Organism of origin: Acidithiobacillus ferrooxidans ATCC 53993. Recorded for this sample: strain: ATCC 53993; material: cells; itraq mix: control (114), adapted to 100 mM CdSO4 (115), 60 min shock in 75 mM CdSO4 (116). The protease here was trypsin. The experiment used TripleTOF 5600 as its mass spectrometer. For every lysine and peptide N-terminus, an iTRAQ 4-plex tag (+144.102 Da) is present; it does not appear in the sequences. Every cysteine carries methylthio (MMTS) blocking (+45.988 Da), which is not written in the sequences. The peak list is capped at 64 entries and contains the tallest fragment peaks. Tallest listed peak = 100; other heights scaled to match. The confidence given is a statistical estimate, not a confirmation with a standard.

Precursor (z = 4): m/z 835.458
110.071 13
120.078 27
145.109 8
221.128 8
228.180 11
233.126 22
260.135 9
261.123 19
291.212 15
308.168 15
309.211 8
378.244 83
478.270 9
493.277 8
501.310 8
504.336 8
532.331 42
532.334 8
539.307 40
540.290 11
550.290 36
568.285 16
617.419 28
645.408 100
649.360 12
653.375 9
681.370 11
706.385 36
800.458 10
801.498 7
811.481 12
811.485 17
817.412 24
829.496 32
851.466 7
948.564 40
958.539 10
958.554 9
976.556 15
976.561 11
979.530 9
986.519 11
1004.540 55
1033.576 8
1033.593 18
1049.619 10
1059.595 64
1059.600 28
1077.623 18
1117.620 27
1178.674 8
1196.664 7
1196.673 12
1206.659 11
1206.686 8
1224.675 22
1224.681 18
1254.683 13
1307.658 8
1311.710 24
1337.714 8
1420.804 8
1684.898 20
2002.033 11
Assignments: {"110.07": "immonium H", "120.08": "immonium F", "145.11": "whole tag", "233.13": "internal-PY-CO", "260.14": "b1", "261.12": "internal-PY", "291.21": "y1", "308.17": "internal-IGH", "378.24": "y2", "493.28": "y3", "504.34": "a2", "532.33": "b2", "539.31": "b7++", "550.29": "y4", "568.29": "internal-PYIGH", "617.42": "a3", "645.41": "b3", "649.36": "y5", "681.37": "internal-PYIGHL", "706.39": "y6", "801.50": "a5", "811.49": "b5-H2O", "817.41": "y7-NH3", "829.50": "b5", "948.56": "a6", "958.55": "b6-H2O", "976.56": "b6", "986.52": "y9-H2O", "1004.54": "y9", "1049.62": "a7", "1059.60": "b7-H2O", "1077.62": "b7", "1117.62": "y10", "1206.69": "b8-H2O", "1224.68": "b8", "1254.68": "y11", "1311.71": "y12", "1420.80": "b10-H2O", "1684.90": "y15", "2002.03": "y18"}
Candidate: DKIPSFTFITSEPYIGHLGIQGVGDSK (50%) / DKIPSFTFITSEPYLGHLGIQGVGDSK (50%)
Leucine and isoleucine cannot be told apart here.
Measured neutral mass: 3337.803 Da